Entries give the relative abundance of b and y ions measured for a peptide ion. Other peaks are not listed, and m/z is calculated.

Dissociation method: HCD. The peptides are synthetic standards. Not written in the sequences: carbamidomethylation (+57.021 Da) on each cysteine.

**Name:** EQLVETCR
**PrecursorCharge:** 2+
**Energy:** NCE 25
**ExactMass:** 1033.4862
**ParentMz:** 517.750
258.108 = 22.5 "b2"
371.193 = 12.9 "b3"
389.200 = 10.3 "y6++"
436.197 = 29.0 "y3"
565.240 = 100.0 "y4"
664.308 = 70.2 "y5"
777.392 = 46.8 "y6"

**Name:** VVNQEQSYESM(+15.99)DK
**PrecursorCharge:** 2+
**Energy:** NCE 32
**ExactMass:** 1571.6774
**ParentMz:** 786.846
147.113 = 7.9 "y1"
199.144 = 62.1 "b2"
262.140 = 16.4 "y2"
313.187 = 29.5 "b3"
409.175 = 21.8 "y3"
441.246 = 17.4 "b4"
496.207 = 72.0 "y4"
570.288 = 17.1 "b5"
625.250 = 50.4 "y5"
630.756 = 4.9 "y10++"
687.778 = 13.9 "y11++"
698.347 = 2.4 "b6"
737.312 = 5.2 "y12++"
785.379 = 2.3 "b7"
788.313 = 45.7 "y6"
875.345 = 100.0 "y7"
1003.404 = 67.4 "y8"
1132.446 = 85.1 "y9"
1260.505 = 19.8 "y10"
1311.552 = 8.7 "b11"
1374.548 = 31.9 "y11"

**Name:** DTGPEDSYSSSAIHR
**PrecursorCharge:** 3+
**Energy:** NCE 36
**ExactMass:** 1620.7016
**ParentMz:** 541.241
156.593 = 3.7 "y2++"
175.119 = 41.7 "y1"
213.135 = 5.1 "y3++"
217.082 = 30.4 "b2"
248.653 = 5.6 "y4++"
292.169 = 8.9 "y5++"
312.178 = 42.5 "y2"
335.685 = 10.0 "y6++"
379.201 = 10.2 "y7++"
425.262 = 41.2 "y3"
460.733 = 4.2 "y8++"
496.299 = 35.8 "y4"
500.199 = 5.3 "b5"
504.249 = 7.3 "y9++"
561.762 = 7.1 "y10++"
583.331 = 54.4 "y5"
626.284 = 4.9 "y11++"
670.363 = 69.2 "y6"
674.810 = 13.4 "y12++"
702.258 = 3.7 "b7"
703.321 = 8.3 "y13++"
757.395 = 100.0 "y7"
920.458 = 34.6 "y8"
1007.490 = 33.6 "y9"
1122.517 = 33.2 "y10"
1251.560 = 17.2 "y11"

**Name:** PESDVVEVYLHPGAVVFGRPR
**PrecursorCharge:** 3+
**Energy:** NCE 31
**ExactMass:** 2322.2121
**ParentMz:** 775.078
175.119 = 13.9 "y1"
227.103 = 54.2 "b2"
272.172 = 10.2 "y2"
314.135 = 18.3 "b3"
429.162 = 48.0 "b4"
528.230 = 32.0 "b5"
528.309 = 35.0 "y10++"
596.839 = 19.5 "y11++"
627.298 = 15.2 "b6"
632.363 = 7.2 "y5"
653.381 = 20.4 "y12++"
734.912 = 44.1 "y13++"
747.367 = 3.9 "b14++"
756.341 = 10.9 "b7"
784.446 = 40.8 "y14++"
848.968 = 77.5 "y15++"
855.409 = 7.2 "b8"
898.502 = 100.0 "y16++"
948.036 = 28.7 "y17++"
1005.550 = 24.6 "y18++"
1049.066 = 76.6 "y19++"
1055.611 = 21.5 "y10"
1113.587 = 30.9 "y20++"
1268.616 = 5.5 "b11"